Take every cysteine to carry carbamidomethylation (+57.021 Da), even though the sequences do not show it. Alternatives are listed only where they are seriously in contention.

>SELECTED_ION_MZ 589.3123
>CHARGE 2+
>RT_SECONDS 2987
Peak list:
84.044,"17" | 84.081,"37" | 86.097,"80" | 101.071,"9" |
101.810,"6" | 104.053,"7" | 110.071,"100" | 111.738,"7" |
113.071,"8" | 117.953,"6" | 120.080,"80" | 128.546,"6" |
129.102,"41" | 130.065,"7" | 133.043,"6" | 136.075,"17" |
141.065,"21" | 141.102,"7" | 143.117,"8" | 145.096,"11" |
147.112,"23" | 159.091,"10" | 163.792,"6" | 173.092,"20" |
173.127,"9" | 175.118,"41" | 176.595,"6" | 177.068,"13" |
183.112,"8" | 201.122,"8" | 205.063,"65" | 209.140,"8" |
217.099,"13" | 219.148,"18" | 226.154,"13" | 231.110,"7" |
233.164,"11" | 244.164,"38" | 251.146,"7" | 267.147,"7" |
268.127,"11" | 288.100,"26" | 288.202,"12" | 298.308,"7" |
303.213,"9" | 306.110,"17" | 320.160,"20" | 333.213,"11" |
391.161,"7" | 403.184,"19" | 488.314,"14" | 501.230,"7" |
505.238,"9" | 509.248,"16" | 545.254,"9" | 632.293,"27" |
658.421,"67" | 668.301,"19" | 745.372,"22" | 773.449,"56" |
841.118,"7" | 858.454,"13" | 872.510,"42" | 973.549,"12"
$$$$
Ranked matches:
#1 M[Oxidation]GTVDGLTVLR 99%
Modifications: oxidation on M1
Formula: C49H88N14O17S
Calculated mass: 1176.6173 Da
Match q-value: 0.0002
Organism: Nitrospira moscoviensis
Residues the ladder does not order: M1-G2, G6-L7, T8-V9
Identified fragments: 86.097 (imm(L/I)); 104.053 (imm(M)); 141.065 (b2-CH4SO); 175.118 (y1); 177.068 (a2); 205.063 (b2); 288.100 (b3-H2O); 288.202 (y2); 306.110 (b3); 488.314 (y4); 658.421 (y6); 773.449 (y7); 872.510 (y8); 973.549 (y9)

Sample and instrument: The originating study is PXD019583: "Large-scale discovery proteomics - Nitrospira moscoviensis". The sample was sourced from Nitrospira moscoviensis. The protein sample was treated with trypsin for digestion. Source instrument: Q Exactive.